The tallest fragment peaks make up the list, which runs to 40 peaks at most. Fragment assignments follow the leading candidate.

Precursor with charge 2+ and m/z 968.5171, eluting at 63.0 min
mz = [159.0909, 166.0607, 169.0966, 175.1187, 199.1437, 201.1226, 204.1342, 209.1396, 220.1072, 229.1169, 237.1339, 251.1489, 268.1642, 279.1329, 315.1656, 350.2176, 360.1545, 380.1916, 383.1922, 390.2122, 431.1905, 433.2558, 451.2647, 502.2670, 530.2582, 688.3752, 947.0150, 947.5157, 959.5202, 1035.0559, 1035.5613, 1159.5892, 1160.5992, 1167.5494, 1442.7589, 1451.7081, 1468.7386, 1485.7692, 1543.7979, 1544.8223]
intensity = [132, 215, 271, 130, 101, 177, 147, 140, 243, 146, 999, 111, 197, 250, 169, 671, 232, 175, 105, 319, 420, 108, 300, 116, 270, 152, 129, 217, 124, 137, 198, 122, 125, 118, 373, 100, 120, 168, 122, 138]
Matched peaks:
159.09	Imm-W
204.13	y2
209.14	a2
237.13	b2
350.22	b3
390.21	y3
433.26	b4-H2O
451.26	b4
688.38	y6
959.52	y9
1468.74	y13-NH3
1485.77	y13
Candidates, best first: {"VHLTPEEK[Carbamyl]TAVNALWGK": "tentative"}

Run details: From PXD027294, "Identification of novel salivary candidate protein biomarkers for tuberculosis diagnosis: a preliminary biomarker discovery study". The sample analysed here came from Homo sapiens. Salivary proteins methanol/chloroform precipitated, FASP trypsin digestion, C18 desalting; nanoLC C18 (60 min 6-40% acetonitrile gradient) on Q Exactive Orbitrap, top-10 data-dependent acquisition, positive mode. Recorded for this sample: material: saliva. The proteins were cleaved with trypsin. Fragmentation: HCD; instrument: Q Exactive.